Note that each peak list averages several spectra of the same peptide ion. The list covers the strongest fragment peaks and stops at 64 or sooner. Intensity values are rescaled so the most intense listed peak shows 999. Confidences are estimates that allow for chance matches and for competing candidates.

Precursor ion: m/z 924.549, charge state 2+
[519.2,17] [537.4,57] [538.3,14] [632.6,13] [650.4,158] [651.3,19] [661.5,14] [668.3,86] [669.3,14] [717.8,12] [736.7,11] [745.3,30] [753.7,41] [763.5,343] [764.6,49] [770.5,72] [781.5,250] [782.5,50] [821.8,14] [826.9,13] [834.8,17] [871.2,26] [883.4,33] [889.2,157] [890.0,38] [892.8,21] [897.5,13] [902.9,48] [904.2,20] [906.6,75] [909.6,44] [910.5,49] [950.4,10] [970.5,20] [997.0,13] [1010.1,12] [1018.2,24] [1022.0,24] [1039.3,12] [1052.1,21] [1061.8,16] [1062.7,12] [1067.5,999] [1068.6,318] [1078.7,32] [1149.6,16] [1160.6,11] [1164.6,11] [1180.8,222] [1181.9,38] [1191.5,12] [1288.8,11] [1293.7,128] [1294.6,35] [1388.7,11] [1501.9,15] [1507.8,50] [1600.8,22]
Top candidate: GIGLTILLPSIYM(+15.99)IVTK
Estimated probability: 0.99
Mods: oxidation on M13 | Molecular formula: C87H150N18O23S | Calculated mass: 1847.0842 Da | Intensity explained: 77% | Source protein: Heme A synthase-mitochondrial ferredoxin fusion protein (etp1, Q10361) | Location: 187-203 | Protein's organism: Schizosaccharomyces pombe | Order taken from the database: G1-L4, T5-I6, Y12-V15, T16-K17
Labelled peaks:
| m/z | ion |
|---|---|
| 537.4 | b6-H2O+ |
| 538.3 | b6-H2O+ M+1 |
| 650.4 | b7-H2O+ |
| 651.3 | b7-H2O+ M+1 |
| 668.3 | b7+ |
| 669.3 | b7+ M+1 |
| 763.5 | b8-H2O+ |
| 764.6 | b8-H2O+ M+1 |
| 770.5 | y6+ |
| 781.5 | b8+ |
| 782.5 | b8+ M+1 |
| 883.4 | y7+ |
| 970.5 | y8+ |
| 1067.5 | y9+ |
| 1068.6 | y9+ M+1 |
| 1078.7 | b11+ |
| 1180.8 | y10+ |
| 1181.9 | y10+ M+1 |
| 1293.7 | y11+ |
| 1294.6 | y11+ M+1 |
| 1507.8 | y13+ |
| 1600.8 | b15+ |

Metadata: The sample comes from Schizosaccharomyces pombe. The spectra were recorded with CID fragmentation. Fragment masses are of low resolution, good to about 0.5 m/z.